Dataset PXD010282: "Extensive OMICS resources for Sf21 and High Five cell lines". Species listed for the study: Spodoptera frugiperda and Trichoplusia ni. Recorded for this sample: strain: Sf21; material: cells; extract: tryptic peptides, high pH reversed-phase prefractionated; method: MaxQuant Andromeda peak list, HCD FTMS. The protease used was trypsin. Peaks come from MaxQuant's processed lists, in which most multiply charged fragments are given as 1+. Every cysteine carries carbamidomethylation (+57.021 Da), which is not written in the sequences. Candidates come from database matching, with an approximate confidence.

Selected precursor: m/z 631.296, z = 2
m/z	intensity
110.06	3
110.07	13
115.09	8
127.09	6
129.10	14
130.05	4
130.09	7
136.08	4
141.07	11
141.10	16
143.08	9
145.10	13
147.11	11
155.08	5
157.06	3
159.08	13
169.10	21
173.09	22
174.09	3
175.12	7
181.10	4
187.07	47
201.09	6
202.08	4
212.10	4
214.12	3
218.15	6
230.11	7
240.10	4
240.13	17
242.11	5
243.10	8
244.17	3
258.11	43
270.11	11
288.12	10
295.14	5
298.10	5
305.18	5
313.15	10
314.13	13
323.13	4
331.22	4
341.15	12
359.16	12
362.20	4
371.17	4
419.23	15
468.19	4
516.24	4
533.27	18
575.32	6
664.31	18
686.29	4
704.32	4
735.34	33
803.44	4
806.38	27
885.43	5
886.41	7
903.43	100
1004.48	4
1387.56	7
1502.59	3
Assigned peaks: 147.11 -> y1, 218.15 -> y2, 305.18 -> y3, 362.20 -> y4, 419.23 -> y5, 533.27 -> y6, 664.31 -> y7, 735.34 -> y8, 806.38 -> y9, 903.43 -> y10, 1004.48 -> y11, 187.07 -> b2, 258.11 -> b3, 359.16 -> b4, 129.10 -> y1-H2O, 130.09 -> y1-NH3, 516.24 -> y6-NH3, 885.43 -> y10-H2O, 886.41 -> y10-NH3, 240.10 -> b3-H2O, 341.15 -> b4-H2O, 159.08 -> a2, 230.11 -> a3, 115.09 -> internal AA-CO, 141.10 -> internal PA-CO, 143.08 -> internal AA, 145.10 -> internal AT-CO, 155.08 -> internal AT-H2O, 169.10 -> internal PA, 173.09 -> internal AT, 202.08 -> internal GGS, 240.13 -> internal PAA, 270.11 -> internal DAT-H2O, 288.12 -> internal DAT, 371.17 -> internal PAAM
Peptide candidates:
1) ADATPAAMNGGSAK, 99%
PTMs: none
Formula: C50H84N16O20S
Calculated monoisotopic mass: 1260.5769 Da
Explained intensity: 78%
Bonds covered: 12 of 13
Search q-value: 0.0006
Source protein: Bifunctional glutamate/proline--tRNA ligase (LOC118275379, A0A9R0DQN4)
Position in protein: 1084-1097
Neutral mass: 1260.577 Da